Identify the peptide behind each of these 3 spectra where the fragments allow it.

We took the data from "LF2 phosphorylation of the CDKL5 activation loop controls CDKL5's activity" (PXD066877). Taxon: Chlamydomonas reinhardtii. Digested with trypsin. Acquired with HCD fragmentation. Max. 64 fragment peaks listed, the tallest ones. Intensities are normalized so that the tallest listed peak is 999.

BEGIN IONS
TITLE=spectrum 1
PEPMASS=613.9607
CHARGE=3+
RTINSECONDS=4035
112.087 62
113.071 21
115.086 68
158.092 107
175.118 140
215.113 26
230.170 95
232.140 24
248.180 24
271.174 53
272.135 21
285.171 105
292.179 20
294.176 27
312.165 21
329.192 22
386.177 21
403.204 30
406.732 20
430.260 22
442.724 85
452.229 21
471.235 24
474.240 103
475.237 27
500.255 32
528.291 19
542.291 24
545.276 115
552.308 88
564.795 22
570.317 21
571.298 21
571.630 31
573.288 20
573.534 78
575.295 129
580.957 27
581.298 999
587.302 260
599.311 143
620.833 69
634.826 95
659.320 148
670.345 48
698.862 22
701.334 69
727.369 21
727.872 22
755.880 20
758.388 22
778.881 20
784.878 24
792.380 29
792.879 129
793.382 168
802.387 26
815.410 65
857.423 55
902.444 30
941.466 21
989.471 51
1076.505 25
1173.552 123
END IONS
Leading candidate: [+229.1629]-GGS[+79.9663]RPSSSGVNAAGGGGR (confidence 80%); [+229.1629]-GGSRPS[+79.9663]SSGVNAAGGGGR (confidence 20%)
Source protein: Uncharacterized protein (CHLRE_15g636600v5, A0A2K3CWI5)
Peak assignments (top candidate): 175.118 y1+ | 232.140 y2+ | 403.204 y5+ | 474.240 y6+ | 545.276 y7+ | 659.320 y8+ | 758.388 y9+ | 815.410 y10+ | 902.444 y11+ | 989.471 y12+ | 1076.505 y13+ | 1173.552 y14+ | 158.092 y1-NH3+ | 215.113 y2-NH3+ | 272.135 y3-NH3+ | 386.177 y5-NH3+ | 442.724 y11-H2O++ | 285.171 b4-H3PO4++ | 542.291 b10-H3PO4++ | 599.311 b11-H3PO4++ | 634.826 b12-H3PO4++ | 670.345 b13-H3PO4++ | 698.862 b14-H3PO4++ | 727.369 b15-H3PO4++ | 755.880 b16-H3PO4++ | 581.298 precursor-H3PO4+++ | 112.087 imm. R-NH3 | 230.170 intact tag | 727.872 b15-H3PO4++ 13C

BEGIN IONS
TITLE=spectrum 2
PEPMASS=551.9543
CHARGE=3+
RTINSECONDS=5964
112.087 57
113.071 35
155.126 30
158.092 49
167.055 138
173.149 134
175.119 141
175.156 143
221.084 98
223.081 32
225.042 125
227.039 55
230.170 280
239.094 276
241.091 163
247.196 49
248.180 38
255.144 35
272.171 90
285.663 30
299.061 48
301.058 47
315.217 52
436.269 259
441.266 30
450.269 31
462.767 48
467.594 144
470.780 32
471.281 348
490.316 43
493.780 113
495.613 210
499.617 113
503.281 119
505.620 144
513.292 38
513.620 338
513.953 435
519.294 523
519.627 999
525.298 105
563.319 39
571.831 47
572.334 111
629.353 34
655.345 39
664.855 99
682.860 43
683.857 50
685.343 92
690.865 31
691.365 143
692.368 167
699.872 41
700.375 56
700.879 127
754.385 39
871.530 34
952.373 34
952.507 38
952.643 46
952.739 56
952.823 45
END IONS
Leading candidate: [+229.1629]-S[+79.9663]DRDAGGGK[+229.1629]PR (confidence 99%)
Calculated mass: 1652.8401 Da
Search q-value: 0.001
Source protein: Uncharacterized protein (CHLRE_15g636600v5, A0A2K3CWI5)
Peak assignments: 175.119 y1+ | 272.171 y2+ | 315.217 y3++ | 871.530 y7+ | 436.269 y7++ | 493.780 y8++ | 571.831 y9++ | 158.092 y1-NH3+ | 255.144 y2-NH3+ | 563.319 y9-NH3++ | 285.663 b3-H3PO4++ | 685.343 b4-H3PO4+ | 519.294 precursor-H3PO4+++ | 112.087 imm. R-NH3 | 230.170 intact tag

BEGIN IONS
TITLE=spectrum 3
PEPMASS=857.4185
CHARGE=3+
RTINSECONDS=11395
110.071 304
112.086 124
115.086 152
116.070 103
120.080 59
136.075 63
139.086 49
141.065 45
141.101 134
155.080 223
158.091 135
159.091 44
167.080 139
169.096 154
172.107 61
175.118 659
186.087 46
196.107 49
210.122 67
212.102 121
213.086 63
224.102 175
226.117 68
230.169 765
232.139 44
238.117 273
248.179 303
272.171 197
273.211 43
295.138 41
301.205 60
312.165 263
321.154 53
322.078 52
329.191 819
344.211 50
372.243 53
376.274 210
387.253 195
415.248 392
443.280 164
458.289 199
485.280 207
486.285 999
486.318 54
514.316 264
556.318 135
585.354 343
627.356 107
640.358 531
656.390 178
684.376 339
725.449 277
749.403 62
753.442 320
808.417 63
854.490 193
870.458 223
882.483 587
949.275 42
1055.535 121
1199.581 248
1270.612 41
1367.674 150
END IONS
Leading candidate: [+229.1629]-GGAAPGLEPGS[+79.9663]PAGSGQWGAAGVPGR (confidence 99%)
Calculated mass: 2569.2278 Da
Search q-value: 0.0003
Source protein: Uncharacterized protein (CHLRE_15g636600v5, A0A2K3CWI5)
Peak assignments: 175.118 y1+ | 232.139 y2+ | 329.191 y3+ | 485.280 y5+ | 556.318 y6+ | 627.356 y7+ | 684.376 y8+ | 870.458 y9+ | 1055.535 y11+ | 1199.581 y13+ | 1270.612 y14+ | 1367.674 y15+ | 344.211 b2+ | 415.248 b3+ | 486.285 b4+ | 640.358 b6+ | 753.442 b7+ | 882.483 b8+ | 158.091 y1-NH3+ | 312.165 y3-NH3+ | 387.253 a3+ | 458.289 a4+ | 725.449 a7+ | 854.490 a8+ | 141.101 int. AP-CO | 155.080 int. PG | 169.096 int. AP | 186.087 int. GQ | 226.117 int. APG | 322.078 int. PGS[+79.9663] | 112.086 imm. R-NH3 | 159.091 imm. W | 230.169 intact tag